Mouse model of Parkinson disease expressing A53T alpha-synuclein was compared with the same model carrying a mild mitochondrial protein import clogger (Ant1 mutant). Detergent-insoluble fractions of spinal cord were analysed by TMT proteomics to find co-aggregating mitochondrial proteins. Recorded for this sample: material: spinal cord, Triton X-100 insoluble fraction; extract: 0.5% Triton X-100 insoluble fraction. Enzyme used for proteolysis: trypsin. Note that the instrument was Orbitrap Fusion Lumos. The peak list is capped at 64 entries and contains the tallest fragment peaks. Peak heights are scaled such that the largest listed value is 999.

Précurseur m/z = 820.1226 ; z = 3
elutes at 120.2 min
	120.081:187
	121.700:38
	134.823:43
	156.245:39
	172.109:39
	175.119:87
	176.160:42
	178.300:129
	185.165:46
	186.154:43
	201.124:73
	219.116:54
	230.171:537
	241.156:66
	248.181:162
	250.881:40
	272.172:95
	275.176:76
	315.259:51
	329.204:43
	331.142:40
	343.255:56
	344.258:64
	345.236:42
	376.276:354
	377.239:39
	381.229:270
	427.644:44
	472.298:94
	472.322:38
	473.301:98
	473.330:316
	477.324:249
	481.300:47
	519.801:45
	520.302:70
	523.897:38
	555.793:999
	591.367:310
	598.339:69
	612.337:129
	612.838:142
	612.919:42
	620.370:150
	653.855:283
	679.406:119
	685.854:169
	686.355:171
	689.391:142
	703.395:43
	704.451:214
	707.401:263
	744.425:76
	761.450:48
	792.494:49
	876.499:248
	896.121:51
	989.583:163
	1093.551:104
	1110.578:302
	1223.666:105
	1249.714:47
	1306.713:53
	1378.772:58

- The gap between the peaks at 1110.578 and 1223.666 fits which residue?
  A difference of 113.088 is observed; it matches leucine or isoleucine (L/I), residue mass 113.084.

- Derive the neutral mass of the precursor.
  Mass (neutral) 2457.346 Da, computed as (m/z − 1.00728) × 3.

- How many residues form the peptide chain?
  Its length is 17 residues.

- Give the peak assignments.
  376.276 y1 +K[+229.1629], 477.324 y2 +T, 591.367 y3 +N, 704.451 y4 +I, 876.499 y6 +GD, 989.583 y7 +L, 377.239 b1 +[+229.1629]-F, 761.450 b4 +RID, 381.229 b4++, 1110.578 b7 +FSD, 555.793 b7++, 1223.666 b8 +I, 612.337 b8++, 685.854 b9++ +M[+15.9949], 744.425 b4-NH3, 1093.551 b7-NH3, 120.081 imm(F), 230.171 cleaved tag, 612.838 b8++ isotope, 686.355 b9++ isotope

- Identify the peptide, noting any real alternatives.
  [+229.1629]-FRIDFSDIM[+15.9949]VLGDINTK[+229.1629]
Assignment confidence: high
Runners-up: nothing close

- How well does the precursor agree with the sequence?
  That is an error of +4.7 ppm, since the calculated m/z is 820.1187.

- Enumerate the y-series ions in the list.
  y1, y2, y3, y4, y6 and y7.

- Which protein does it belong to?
  Solute carrier family 12 member 2 (Slc12a2, P55012), residues 1072 to 1088.